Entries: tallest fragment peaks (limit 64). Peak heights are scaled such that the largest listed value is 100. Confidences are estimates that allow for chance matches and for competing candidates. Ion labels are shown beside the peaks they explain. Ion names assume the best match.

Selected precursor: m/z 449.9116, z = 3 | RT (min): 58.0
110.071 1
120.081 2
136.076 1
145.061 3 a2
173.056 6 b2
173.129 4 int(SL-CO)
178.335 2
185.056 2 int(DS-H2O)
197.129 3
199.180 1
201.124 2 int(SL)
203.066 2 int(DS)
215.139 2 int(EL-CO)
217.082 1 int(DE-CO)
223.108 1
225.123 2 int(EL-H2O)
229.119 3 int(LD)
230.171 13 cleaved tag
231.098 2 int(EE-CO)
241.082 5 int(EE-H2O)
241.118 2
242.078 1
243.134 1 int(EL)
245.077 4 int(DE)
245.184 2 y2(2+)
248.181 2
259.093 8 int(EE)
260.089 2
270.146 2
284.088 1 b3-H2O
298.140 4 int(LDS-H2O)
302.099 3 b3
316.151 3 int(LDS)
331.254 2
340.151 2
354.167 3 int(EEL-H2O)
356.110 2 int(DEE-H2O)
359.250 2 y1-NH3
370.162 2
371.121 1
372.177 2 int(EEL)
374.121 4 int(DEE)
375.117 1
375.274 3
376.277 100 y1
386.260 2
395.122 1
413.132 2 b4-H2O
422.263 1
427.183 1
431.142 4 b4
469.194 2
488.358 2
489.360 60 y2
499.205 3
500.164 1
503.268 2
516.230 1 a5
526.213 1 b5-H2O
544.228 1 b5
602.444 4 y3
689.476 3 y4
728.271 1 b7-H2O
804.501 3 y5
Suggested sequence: GDEELDSLIK(tmt) (confidence 99%)
Chemical formula: C55[13C]4H99N12[15N]O22; Theoretical neutral mass: 1346.7132 Da; Mass error: -0.2 ppm; Bonds covered: 8 of 9; Measured neutral mass: 1346.713 Da

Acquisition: The sample was taken from Homo sapiens. Conditions of this sample: material: cultured cells. Digestion protease: trypsin. Which instrument and fragmentation? Orbitrap Fusion Lumos and HCD.